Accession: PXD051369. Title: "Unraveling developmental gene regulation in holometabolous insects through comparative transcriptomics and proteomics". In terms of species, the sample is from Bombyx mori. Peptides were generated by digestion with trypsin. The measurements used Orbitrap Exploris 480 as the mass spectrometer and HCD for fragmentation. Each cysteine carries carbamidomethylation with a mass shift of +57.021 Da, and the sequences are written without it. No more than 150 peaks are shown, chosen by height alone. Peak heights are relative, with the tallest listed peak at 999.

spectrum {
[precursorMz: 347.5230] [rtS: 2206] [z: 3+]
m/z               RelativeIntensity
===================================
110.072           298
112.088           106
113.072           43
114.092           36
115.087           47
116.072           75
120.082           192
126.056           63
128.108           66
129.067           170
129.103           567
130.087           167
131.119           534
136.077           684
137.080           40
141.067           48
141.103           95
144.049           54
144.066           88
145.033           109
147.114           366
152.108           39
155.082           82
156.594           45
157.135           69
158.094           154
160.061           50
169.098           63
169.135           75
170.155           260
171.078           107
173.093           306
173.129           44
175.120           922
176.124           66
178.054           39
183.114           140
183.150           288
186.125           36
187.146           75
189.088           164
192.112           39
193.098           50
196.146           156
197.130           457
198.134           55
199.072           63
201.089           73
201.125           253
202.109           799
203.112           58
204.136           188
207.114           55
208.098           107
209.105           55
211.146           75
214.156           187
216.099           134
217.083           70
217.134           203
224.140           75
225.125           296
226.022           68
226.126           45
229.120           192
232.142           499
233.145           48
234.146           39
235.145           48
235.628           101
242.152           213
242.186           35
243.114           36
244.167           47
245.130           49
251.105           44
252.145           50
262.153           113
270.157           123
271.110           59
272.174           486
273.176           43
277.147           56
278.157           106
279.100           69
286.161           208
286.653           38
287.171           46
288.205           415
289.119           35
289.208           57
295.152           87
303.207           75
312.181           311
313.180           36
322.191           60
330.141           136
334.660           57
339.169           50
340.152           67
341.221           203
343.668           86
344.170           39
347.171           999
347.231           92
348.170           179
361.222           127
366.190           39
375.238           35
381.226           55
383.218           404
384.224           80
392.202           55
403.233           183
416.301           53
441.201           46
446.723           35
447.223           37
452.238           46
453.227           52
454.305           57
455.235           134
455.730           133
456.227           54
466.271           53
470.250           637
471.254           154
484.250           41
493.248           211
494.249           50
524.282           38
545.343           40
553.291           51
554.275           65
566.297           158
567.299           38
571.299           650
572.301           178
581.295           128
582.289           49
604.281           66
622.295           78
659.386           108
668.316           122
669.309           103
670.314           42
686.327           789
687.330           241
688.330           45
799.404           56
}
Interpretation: LQLDTSAHR
Estimated probability: 99%
Competing matches: -
PTMs: none | Chemical formula: C43H73N15O15 | Share of listed intensity explained: 32% | Bond coverage: 7 of 8 | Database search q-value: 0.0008 | Specificity: one end was not made by the enzyme | Residues whose order the peaks leave open: L1-Q2
Assignments: y_1+ (175.120); y_6+ (686.327); y_5+ (571.299); y_4+ (470.250); y_3+ (383.218); y_2+ (312.181); imm. H (110.072); b_2-NH3+ (225.125); y_6+ isotope (687.330); b_2+ (242.152); a_2+ (214.156); y_5+ isotope (572.301); y_1-NH3+ (158.094); y_4+ isotope (471.254); y_8-H2O++ (455.235); y_8-NH3++ (455.730); y_6-H2O+ (668.316); imm. R-NH3 (112.088); y_6-NH3+ (669.309); y_4++ (235.628); y_2-NH3+ (295.152); y_6++ (343.668); y_3+ isotope (384.224); b_2-H2O+ (224.140); y_1+ isotope (176.124); y_6-H2O++ (334.660); y_5-H2O++ (277.147); y_7+ (799.404); y_8-NH3++ isotope (456.227); y_4-NH3+ (453.227); y_4-H2O+ (452.238); b_2-NH3+ isotope (226.126); y_2++ (156.594); y_6+ 2nd isotope (688.330); y_6-NH3+ isotope (670.314); y_3++ (192.112); y_3-NH3+ (366.190); y_6++ isotope (344.170)